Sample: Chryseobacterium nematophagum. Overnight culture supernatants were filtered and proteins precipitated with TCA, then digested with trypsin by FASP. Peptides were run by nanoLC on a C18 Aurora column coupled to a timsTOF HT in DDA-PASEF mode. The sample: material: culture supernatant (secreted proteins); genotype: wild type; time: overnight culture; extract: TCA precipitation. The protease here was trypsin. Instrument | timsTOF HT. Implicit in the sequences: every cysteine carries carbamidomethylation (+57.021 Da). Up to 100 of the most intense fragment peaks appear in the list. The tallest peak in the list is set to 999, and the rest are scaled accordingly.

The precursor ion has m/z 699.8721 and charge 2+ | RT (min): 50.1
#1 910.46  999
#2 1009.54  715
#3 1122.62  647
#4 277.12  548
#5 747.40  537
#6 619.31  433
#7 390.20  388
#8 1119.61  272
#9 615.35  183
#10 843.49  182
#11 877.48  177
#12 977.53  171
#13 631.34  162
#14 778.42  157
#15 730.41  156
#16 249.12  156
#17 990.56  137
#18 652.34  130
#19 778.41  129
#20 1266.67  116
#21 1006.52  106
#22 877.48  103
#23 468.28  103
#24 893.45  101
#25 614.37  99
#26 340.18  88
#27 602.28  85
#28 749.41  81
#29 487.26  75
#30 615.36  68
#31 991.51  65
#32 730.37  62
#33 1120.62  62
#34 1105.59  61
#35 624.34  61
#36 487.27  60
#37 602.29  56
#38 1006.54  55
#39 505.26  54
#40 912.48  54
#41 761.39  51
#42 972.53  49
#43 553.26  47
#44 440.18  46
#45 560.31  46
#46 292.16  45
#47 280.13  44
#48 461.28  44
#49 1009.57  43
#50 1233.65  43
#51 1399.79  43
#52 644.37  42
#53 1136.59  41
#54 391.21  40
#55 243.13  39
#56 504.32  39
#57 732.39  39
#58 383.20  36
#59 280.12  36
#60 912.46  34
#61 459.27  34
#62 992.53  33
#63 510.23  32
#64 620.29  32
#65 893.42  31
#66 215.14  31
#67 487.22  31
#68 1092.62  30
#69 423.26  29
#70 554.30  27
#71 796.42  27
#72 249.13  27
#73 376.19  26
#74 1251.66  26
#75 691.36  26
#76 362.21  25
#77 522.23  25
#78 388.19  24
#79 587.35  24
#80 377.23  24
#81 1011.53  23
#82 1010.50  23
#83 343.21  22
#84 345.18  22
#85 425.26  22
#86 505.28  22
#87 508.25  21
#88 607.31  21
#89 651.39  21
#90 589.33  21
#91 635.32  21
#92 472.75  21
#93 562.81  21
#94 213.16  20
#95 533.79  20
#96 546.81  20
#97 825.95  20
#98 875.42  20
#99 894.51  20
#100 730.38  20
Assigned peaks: 910.46: y7 | 1009.54: y8 | 1122.62: y9 | 277.12: b2 | 747.40: y6 | 619.31: y5 | 390.20: b3 | 1119.61: b9 | 877.48: b7 | 249.12: a2 | 652.34: b5 | 1266.67: b10 | 1006.52: b8 | 468.28: int KPEL | 893.45: y7-NH3 | 602.28: y5-NH3 | 487.26: int PELF | 991.51: y8-H2O | 730.37: y6-NH3 | 1105.59: y9-NH3 | 624.34: a5 | 560.31: b9^2 | 280.13: y2 | 1233.65: y10-H2O | 243.13: int EI | 1251.66: y10 | 691.36: prec-NH3^2 | 362.21: a3 | 505.28: y8^2 | 213.16: int IV
Possible sequences:
#1 FEIVYKPELFN, 0.99
Chemical formula: C69H99N13O18; Matched intensity: 63%; Backbone bonds with an ion: 10 of 10; Protein match: T9SS C-terminal target domain-containing protein (D1632_04965, A0A3M7LFJ5); Peptide ends: one end was not made by the enzyme